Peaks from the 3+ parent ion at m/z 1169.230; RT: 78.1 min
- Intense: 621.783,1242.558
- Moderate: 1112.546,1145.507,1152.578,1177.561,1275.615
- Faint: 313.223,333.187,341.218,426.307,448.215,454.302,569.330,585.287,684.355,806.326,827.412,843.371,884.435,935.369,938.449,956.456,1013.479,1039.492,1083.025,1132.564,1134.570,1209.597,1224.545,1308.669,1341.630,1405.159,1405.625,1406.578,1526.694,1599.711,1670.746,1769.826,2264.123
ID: LGLGIDEEEPVPEETKVAEEVPPLEGGEDDASR (prob. 0.99)
Molecular formula: C149H237N37O60; Monoisotopic mass: 3504.6631 Da; Bond coverage: 16 of 32; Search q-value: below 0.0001; Source protein: Heat shock protein 83 (A0A7M7GKI1); Protein's organism: Nasonia vitripennis; Measured neutral mass: 3504.668 Da
Annotated peaks: y12 1242.558, y12 2+ 621.783, b11 1152.578, y11 1145.507, y22 2+ 1177.561, y24 2+ 1275.615, b9 956.456, b21 2264.123, y13 1341.630, y8 806.326, y16 1670.746, y28 2+ 1526.694, a5 426.307, b4 341.218, y3 333.187, y15 1599.711, internal PEETK 585.287, y4 448.215, y9 935.369, b8 827.412, y12-H2O 1224.545, b11-H2O 1134.570, b9-H2O 938.449, a4 313.223, b5 454.302, y17 1769.826, b20 2+ 1083.025, b6 569.330, b21 2+ 1132.564, internal PEETKV 684.355

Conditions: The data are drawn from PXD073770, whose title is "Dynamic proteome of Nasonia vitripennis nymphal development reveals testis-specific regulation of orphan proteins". organism=Nasonia vitripennis. Digestion: trypsin. The mass spectrometer was Q Exactive HF.